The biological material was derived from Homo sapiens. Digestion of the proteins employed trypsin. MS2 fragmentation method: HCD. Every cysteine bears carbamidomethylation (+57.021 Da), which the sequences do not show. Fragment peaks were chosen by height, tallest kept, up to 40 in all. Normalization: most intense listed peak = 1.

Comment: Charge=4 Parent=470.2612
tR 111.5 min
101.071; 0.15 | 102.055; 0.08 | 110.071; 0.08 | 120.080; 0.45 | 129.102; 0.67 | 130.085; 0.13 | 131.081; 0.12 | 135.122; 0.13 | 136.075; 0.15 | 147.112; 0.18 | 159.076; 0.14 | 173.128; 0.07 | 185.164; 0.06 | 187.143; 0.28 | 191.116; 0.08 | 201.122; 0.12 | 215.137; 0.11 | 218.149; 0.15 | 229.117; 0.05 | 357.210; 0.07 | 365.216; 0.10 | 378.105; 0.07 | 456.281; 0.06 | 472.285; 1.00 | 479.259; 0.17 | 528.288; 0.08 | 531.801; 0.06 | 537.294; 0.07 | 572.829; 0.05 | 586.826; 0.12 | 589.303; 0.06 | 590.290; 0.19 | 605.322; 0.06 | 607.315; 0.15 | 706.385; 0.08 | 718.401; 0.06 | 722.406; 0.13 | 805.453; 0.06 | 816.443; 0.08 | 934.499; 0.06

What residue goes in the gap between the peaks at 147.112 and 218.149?
Measured gap 71.037 versus residue mass 71.037: a match to alanine (A).

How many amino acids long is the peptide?
17 residues long.

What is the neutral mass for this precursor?
Evaluating 4 × (m/z − 1.00728) gives 1877.016 Da.

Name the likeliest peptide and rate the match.
TGTDKTLVKEVVQNFAK
How sure: 0.99

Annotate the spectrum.
y1 +K 147.112, y2 +A 218.149, y3 +F 365.216, y4 +N 479.259, y5 +Q 607.315, y6 +V 706.385, y7 +V 805.453, y8 +E 934.499, y9^2 +K 531.801, b2 +TG 159.076, b8 816.443, b10^2 +KE 537.294, b11^2 +V 586.826, y1-H2O 129.102, y1-NH3 130.085, y2-NH3 201.122, y5-NH3 590.290, b10-H2O^2 528.288, a2 131.081, internal-TL-CO 187.143, internal-TL 215.137, internal-EV 229.117, internal-VKE 357.210, internal-VKEV 456.281, imm. Q 101.071, imm. E 102.055, imm. F 120.080